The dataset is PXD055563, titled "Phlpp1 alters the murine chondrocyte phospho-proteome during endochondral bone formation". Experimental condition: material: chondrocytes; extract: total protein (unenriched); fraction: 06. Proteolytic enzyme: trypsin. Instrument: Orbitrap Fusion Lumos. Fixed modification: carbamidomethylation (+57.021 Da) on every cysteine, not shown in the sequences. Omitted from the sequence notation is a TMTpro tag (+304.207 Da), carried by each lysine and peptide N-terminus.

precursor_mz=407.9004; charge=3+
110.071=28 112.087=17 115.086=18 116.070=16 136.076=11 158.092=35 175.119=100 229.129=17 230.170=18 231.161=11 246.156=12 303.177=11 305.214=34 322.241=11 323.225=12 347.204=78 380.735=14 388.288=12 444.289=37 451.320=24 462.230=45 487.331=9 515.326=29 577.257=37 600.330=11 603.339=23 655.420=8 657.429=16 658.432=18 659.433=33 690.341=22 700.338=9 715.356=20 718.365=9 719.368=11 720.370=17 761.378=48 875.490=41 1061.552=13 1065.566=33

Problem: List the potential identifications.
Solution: RALDDTAR
Conf.: 0.99
Next best: none close

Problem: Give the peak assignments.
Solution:
175.119 → y1+
347.204 → y3+
761.378 → y7+
462.230 → y4+
875.490 → b5+
577.257 → y5+
158.092 → y1-NH3+
305.214 → cleaved tag
515.326 → b2-NH3+
690.341 → y6+
229.129 → y2-NH3+
112.087 → immonium R-NH3
380.735 → b4++
246.156 → y2+
323.225 → b3++
231.161 → b1++

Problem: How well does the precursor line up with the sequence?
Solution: The calculated m/z is 407.9005, so the error is -0.3 ppm.

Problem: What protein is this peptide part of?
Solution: Lamin-B1 (Lmnb1, P14733), residues 92 to 99.

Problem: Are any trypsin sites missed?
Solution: The enzyme failed to cut after R1, giving a count of 1.